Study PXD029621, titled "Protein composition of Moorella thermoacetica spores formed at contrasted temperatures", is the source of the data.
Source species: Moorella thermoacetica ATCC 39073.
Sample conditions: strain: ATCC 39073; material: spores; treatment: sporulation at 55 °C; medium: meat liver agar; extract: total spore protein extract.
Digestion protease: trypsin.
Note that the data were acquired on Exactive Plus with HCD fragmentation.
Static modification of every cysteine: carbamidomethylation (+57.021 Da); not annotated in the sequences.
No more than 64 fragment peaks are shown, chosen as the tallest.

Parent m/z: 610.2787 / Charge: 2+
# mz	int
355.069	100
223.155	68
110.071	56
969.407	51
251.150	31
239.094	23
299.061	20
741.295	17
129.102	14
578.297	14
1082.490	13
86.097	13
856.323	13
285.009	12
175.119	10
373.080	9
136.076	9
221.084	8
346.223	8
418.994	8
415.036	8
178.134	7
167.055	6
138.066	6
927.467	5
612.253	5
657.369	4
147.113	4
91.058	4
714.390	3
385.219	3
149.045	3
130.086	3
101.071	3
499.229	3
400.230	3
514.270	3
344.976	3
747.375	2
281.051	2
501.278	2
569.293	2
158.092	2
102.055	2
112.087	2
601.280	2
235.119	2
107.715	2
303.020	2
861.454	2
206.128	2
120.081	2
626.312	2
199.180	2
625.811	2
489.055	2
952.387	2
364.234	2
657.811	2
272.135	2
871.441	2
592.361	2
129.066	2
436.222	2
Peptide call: HIIDECYNR
Posterior probability: 99%
Lower-ranked matches: none
Mods: only the fixed ones; Calculated monoisotopic mass: 1218.5452 Da; Precursor error: -1.9 ppm; Matched intensity: 49%; Bond coverage: 6 of 8; Neutral mass: 1218.543 Da
Fragment matches: 175.119 -> y1, 612.253 -> y4, 741.295 -> y5, 856.323 -> y6, 969.407 -> y7, 1082.490 -> y8, 251.150 -> b2, 364.234 -> b3, 158.092 -> y1-17, 272.135 -> y2-17, 952.387 -> y7-17, 346.223 -> b3-18, 223.155 -> a2, 86.097 -> imm L/I, 102.055 -> imm E, 110.071 -> imm H, 112.087 -> imm R-17, 136.076 -> imm Y